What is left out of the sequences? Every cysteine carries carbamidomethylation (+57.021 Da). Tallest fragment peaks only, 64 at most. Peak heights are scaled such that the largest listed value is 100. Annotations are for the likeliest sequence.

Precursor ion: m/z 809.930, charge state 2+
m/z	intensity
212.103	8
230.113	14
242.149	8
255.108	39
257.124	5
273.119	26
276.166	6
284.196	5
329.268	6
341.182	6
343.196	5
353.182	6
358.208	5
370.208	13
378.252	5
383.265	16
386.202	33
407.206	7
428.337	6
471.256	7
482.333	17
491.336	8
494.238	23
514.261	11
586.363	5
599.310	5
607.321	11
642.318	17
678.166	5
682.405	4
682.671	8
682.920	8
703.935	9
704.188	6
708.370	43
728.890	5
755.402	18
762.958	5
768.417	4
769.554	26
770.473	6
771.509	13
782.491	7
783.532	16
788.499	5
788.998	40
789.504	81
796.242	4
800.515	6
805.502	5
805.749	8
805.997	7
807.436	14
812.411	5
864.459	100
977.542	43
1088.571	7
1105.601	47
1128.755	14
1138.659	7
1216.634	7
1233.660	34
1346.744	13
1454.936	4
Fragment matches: 276.166 y2 +TR, 407.206 y3 +M, 494.238 y4 +S, 607.321 y5 +L, 708.370 y6 +T, 807.436 y7 +V, 864.459 y8 +G, 977.542 y9 +L, 1105.601 y10 +Q, 1233.660 y11 +Q, 1346.744 y12 +L, 273.119 b2 +[+43.0058]-TQ, 386.202 b3 +L, 514.261 b4 +Q, 642.318 b5 +Q, 755.402 b6 +L, 1088.571 y10-NH3, 1216.634 y11-NH3, 255.108 b2-H2O, 358.208 a3, 242.149 int QL, 257.124 int QQ, 370.208 int QLQ
Likeliest peptide: [+43.0058]-TQLQQLGVTLSMTR, 0.99
Intensity explained: 55%
Protein: Nucleoporin p54 (NUP54, Q7Z3B4)
Residues: 272-285
Species: Homo sapiens
Measured neutral mass: 1617.845 Da
Stretches of unproven order: T1-Q2, T13-R14

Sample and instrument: Sample from Homo sapiens. The sample was digested using trypsin. These are HCD spectra.